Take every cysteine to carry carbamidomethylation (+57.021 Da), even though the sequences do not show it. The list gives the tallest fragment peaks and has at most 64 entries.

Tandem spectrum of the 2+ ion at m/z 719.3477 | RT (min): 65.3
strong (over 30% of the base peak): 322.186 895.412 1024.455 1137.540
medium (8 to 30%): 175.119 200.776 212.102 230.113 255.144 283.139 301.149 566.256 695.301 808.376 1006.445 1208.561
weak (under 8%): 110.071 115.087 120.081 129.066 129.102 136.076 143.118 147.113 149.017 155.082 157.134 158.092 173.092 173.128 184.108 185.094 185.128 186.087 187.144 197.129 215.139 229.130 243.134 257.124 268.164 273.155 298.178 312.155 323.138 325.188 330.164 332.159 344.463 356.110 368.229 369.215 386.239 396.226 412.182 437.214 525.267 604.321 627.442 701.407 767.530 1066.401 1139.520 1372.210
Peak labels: 175.12 (y1 +R), 322.19 (y2 +F), 437.21 (y3 +D), 566.26 (y4 +E), 695.30 (y5 +E), 808.38 (y6 +I), 895.41 (y7 +S), 1024.46 (y8 +E), 1137.54 (y9 +I), 129.07 (b2 +AG), 230.11 (b3 +T), 301.15 (b4 +A), 158.09 (y1-NH3), 1006.45 (y8-H2O), 212.10 (b3-H2O), 283.14 (b4-H2O), 396.23 (b5-H2O), 525.27 (b6-H2O), 273.16 (a4), 155.08 (internal TA-H2O), 157.13 (internal AI-CO), 173.09 (internal TA), 185.13 (internal AI), 215.14 (internal IE-CO), 243.13 (internal IE), 312.16 (internal IES-H2O), 330.16 (internal IES), 120.08 (immonium F)
Sequences that fit:
* AGTAIESIEEDFR 99%
Modifications: none
Molecular formula: C61H96N16O24
Calculated mass: 1436.6783 Da
Cleavages seen: 11 of 12
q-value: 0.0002
Species: Apis mellifera
Precursor neutral mass: 1436.681 Da

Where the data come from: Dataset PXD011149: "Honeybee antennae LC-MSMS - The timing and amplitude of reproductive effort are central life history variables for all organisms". Material from Apis mellifera was analysed. The study asks why honey bees selected for royal jelly production raise far more queens, focusing on sensory differences in nurse bees. Antennal proteomes of nurse bees from unselected Italian bees and royal jelly bees (3 colonies each) were compared by label-free quantification. Protease used: trypsin. For these measurements the instrument was Q Exactive.